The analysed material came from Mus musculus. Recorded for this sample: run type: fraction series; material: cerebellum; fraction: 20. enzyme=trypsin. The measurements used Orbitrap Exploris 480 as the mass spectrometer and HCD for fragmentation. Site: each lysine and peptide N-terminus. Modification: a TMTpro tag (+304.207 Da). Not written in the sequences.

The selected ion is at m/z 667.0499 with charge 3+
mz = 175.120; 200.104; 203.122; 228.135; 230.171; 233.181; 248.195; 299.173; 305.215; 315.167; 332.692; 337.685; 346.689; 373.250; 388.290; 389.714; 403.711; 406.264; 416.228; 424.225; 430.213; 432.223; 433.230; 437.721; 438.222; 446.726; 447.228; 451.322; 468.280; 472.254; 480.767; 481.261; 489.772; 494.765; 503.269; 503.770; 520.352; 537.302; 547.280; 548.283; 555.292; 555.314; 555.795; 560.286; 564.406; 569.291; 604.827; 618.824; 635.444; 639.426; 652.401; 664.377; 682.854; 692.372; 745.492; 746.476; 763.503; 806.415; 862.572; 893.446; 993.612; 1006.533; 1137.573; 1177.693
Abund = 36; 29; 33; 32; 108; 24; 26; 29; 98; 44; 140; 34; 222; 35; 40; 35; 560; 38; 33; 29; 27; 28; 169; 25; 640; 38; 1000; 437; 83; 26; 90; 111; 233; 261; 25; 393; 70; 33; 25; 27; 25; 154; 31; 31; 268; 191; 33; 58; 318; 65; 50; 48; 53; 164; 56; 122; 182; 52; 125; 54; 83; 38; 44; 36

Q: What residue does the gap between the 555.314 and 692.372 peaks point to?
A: Gap 137.058: histidine (H), residue mass 137.059.

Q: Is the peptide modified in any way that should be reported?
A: No, nothing to report.

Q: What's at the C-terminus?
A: It is lysine (K).

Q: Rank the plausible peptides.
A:
#1 YSHNSLMVQAIK: high

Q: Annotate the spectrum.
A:
* 447.23 = b5^2
* 438.22 = b5-H2O^2
* 403.71 = b4^2
* 451.32 = y1
* 503.77 = b6^2
* 635.44 = y3
* 564.41 = y2
* 494.77 = b6-H2O^2
* 346.69 = b3^2
* 569.29 = b7^2
* 763.50 = y4
* 692.37 = b3
* 555.31 = b2
* 862.57 = y5
* 746.48 = y4-NH3
* 305.22 = intact tag
* 468.28 = b1
* 993.61 = y6
* 618.82 = b8^2
* 745.49 = y4-H2O
* 893.45 = b5
* 682.85 = b9^2
* 806.42 = b4
* 664.38 = a3
* 1137.57 = b7
* 315.17 = internal NSL
* 1006.53 = b6
* 337.69 = b3-H2O^2
* 537.30 = b2-H2O
* 228.14 = internal VQ
* 560.29 = b7-H2O^2
* 299.17 = internal VQA
* 200.10 = internal QA
* 430.21 = internal MVQA

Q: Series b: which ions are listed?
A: b1, b2, b3, b4, b5, b6, b7, b8 and b9.

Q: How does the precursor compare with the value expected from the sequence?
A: Since the calculated m/z is 667.0479, the error works out to +3.1 ppm.